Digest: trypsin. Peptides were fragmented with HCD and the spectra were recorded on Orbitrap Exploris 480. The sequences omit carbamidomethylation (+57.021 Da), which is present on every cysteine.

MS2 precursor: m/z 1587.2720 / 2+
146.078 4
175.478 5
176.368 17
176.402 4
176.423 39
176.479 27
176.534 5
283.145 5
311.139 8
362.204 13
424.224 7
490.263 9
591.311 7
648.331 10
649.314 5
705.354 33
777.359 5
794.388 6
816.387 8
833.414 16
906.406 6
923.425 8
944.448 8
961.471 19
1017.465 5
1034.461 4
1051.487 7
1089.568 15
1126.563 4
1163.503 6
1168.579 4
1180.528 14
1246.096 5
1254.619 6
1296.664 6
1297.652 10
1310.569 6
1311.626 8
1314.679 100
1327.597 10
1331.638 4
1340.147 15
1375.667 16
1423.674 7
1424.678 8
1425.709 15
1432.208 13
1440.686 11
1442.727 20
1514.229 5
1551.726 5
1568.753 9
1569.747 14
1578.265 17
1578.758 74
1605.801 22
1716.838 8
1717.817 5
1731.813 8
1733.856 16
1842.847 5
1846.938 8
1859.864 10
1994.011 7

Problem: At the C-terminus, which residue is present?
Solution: K, that is, lysine.

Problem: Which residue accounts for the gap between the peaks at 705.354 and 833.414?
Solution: The gap amounts to 128.060; the matching residue is glutamine (Q) at residue mass 128.059.

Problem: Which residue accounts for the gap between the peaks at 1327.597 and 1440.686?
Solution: Gap of 113.089 observed, consistent with residue mass 113.084 for leucine or isoleucine (L/I).

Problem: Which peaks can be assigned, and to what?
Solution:
mz,ion
283.145,a2
311.139,b2
362.204,y3
424.224,b3
490.263,y4
591.311,y5
648.331,y6
705.354,y7
777.359,b7-NH3
794.388,b7
816.387,y8-NH3
833.414,y8
906.406,b8-NH3
923.425,b8
944.448,y9-NH3
961.471,y9
1034.461,b9-NH3
1051.487,b9
1089.568,y10
1163.503,b10-NH3
1180.528,b10
1246.096,y21-NH3++
1254.619,y21++
1296.664,y12-H2O
1297.652,y12-NH3
1310.569,b11-NH3
1311.626,y22++
1314.679,y12
1327.597,b11
1331.638,y23-NH3++
1340.147,y23++
1375.667,y24++
1425.709,y13-NH3
1432.208,y25++
1440.686,b12
1442.727,y13
1514.229,b26++
1551.726,b13-NH3
1568.753,b13
1569.747,b13 13C
1578.265,precursor-H2O++
1578.758,precursor-NH3++
1605.801,y14
1716.838,y15-NH3
1731.813,b14
1733.856,y15
1842.847,b15-NH3
1846.938,y16
1859.864,b15
1994.011,y17

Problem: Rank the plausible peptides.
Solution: {"FYLAGNQEQEFLQYQPQKQQGGTQSQK": "99%"}

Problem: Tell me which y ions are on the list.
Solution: y3, y4, y5, y6, y7, y8, y9, y10, y12, y13, y14, y15, y16, y17, y21, y22, y23, y24 and y25.